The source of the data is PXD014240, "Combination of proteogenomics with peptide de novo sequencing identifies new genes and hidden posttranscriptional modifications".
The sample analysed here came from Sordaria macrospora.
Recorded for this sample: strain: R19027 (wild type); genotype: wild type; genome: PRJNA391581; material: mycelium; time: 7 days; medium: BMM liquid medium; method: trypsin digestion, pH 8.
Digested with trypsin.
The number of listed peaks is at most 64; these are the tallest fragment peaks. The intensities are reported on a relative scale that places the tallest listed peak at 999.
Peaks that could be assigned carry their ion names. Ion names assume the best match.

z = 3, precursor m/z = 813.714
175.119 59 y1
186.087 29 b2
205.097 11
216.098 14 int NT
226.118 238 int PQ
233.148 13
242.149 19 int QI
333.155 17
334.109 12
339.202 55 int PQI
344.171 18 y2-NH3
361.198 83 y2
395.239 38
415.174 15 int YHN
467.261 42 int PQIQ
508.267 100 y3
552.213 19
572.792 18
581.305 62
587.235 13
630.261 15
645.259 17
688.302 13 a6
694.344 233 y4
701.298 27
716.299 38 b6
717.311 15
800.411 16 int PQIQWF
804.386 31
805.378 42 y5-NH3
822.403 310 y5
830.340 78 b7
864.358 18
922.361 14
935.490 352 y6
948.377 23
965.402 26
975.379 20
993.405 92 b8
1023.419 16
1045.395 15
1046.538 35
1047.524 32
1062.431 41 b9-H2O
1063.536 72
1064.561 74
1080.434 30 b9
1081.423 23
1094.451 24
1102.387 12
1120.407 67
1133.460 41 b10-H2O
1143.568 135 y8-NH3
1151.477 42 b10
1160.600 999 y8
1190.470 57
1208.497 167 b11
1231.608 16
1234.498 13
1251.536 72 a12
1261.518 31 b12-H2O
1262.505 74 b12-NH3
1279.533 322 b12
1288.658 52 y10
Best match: ANTEYHNYSAGAPQIQWFWR
Posterior probability: 99%
Modified residues: none
Cleavages seen: 14 of 19
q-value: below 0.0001
Protein: HECT-type E3 ubiquitin transferase (SMACR_06263, A0A8S8ZDN5)
Stretches of unproven order: A1-N2, T3-H6, P13-Q14